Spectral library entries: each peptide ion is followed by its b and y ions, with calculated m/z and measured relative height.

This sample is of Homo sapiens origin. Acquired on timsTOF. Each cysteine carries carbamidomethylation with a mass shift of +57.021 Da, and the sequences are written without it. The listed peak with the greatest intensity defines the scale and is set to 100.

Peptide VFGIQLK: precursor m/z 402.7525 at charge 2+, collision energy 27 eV
247.1441	34	b2+
260.1969	60	y2+
304.1656	10	b3+
388.2554	14	y3+
501.3395	43	y4+
545.3082	43	b5+
558.3610	100	y5+
705.4294	99	y6+

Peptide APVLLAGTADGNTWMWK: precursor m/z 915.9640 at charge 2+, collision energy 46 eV
268.1656	69	b3+
333.1921	27	y2+
381.2496	43	b4+
464.2326	44	y3+
494.3337	100	b5+
565.3708	86	b6+
622.3923	23	b7+
650.3119	16	y4+
723.4399	13	b8+
751.3596	30	y5+
794.4771	14	b9+
865.4025	9	y6+
909.5040	19	b10+
922.4240	12	y7+
966.5255	14	b11+
1037.4509	22	y8+
1108.4880	31	y9+
1181.6161	19	b13+
1209.5358	40	y10+
1266.5571	24	y11+
1337.5942	34	y12+
1450.6783	15	y13+
1563.7625	12	y14+

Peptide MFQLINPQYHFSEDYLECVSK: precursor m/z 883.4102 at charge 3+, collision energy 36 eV
279.1162	17	b2+
333.2133	19	y3+
407.1747	71	b3+
520.2588	100	b4+
622.2865	34	y5+
633.3429	60	b5+
735.3705	40	y6+
747.3858	42	b6+
838.8667	51	y13++
951.4224	87	y15++
1008.4438	78	y16++
1064.9858	55	y17++
1078.4933	48	b17++
1121.5278	64	y18++
1185.5571	49	y19++
1229.5354	42	y10+
1376.6039	51	y11+

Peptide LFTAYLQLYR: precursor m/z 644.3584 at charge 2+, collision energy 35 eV
261.1598	38	b2+
338.1823	38	y2+
362.2074	5	b3+
433.2445	17	b4+
451.2664	17	y3+
579.3250	11	y4+
692.4090	56	y5+
837.4505	19	b7+
855.4723	100	y6+
926.5095	17	y7+
1027.5571	41	y8+

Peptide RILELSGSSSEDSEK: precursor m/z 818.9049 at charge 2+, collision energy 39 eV
276.1554	58	y2+
363.1874	85	y3+
512.3191	49	b4+
607.2570	24	y5+
625.4032	17	b5+
694.2890	36	y6+
712.4352	39	b6+
769.4567	11	b7+
925.3745	100	y9+
1125.4906	42	y11+
1159.5953	50	b11+
1361.6543	31	b13+
1490.6969	32	b14+

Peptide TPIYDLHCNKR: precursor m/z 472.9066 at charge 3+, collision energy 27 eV
357.6768	87	y5++
414.2189	100	y6++
471.7323	69	y7++
475.2551	90	b4+
553.2640	59	y8++
577.2875	80	y4+
609.8060	8	y9++
714.3464	50	y5+
827.4305	41	y6+

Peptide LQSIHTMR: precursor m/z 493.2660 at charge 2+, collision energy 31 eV
242.1499	98	b2+
329.1819	54	b3+
407.2071	98	y3+
442.2660	51	b4+
544.2661	72	y4+
657.3501	75	y5+
744.3821	100	y6+
872.4407	65	y7+

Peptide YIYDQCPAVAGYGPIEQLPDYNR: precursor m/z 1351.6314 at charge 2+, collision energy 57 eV
289.1619	31	y2+
452.2252	69	y3+
555.2449	44	b4+
567.2521	89	y4+
664.3049	100	y5+
683.3035	60	b5+
777.3890	48	y6+
843.3342	61	b6+
905.4476	61	y7+
940.3870	19	b7+
1011.4241	14	b8+
1034.4901	27	y8+
1110.4924	54	b9+
1181.5295	32	b10+
1244.6270	36	y10+
1301.6484	19	y11+
1401.6144	15	b12+
1521.7333	7	y13+
1592.7704	50	y14+

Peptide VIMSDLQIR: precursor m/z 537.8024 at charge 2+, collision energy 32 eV
416.2616	63	y3+
529.3456	57	y4+
644.3726	81	y5+
731.4046	56	y6+
862.4451	100	y7+
900.4859	91	b8+
975.5292	39	y8+

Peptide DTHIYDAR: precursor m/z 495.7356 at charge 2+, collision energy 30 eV
354.1408	74	b3+
361.1830	49	y3+
524.2463	91	y4+
630.2882	72	b5+
637.3304	80	y5+
745.3151	51	b6+
774.3893	100	y6+

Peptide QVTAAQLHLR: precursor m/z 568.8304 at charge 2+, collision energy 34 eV
288.2030	31	y2+
425.2619	36	y3+
471.2562	32	b5+
538.3460	54	y4+
666.4045	60	y5+
737.4417	76	y6+
808.4788	61	y7+
909.5265	100	y8+
1008.5949	26	y9+

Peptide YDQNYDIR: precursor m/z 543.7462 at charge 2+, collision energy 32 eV
279.0975	44	b2+
288.2030	100	y2+
403.2299	45	y3+
566.2933	26	y4+
680.3362	60	y5+
684.2624	49	b5+
808.3948	53	y6+
923.4218	56	y7+

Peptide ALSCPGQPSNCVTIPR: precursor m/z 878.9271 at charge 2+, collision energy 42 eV
272.1605	26	b3+
272.1717	35	y2+
385.2558	46	y3+
432.1911	74	b4+
585.3719	79	y5+
714.3239	87	b7+
745.4025	100	y6+
859.4454	59	y7+
898.4088	11	b9+
1043.5303	98	y9+
1325.6631	48	y12+
1372.5984	39	b13+

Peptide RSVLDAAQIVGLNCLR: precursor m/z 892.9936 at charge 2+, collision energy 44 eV
448.2337	60	y3+
562.2766	57	y4+
571.3198	100	b5+
642.3569	68	b6+
675.3607	49	y5+
713.3940	33	b7+
732.3821	27	y6+
831.4506	58	y7+
954.5367	36	b9+
1214.6674	24	y11+
1329.6943	42	y12+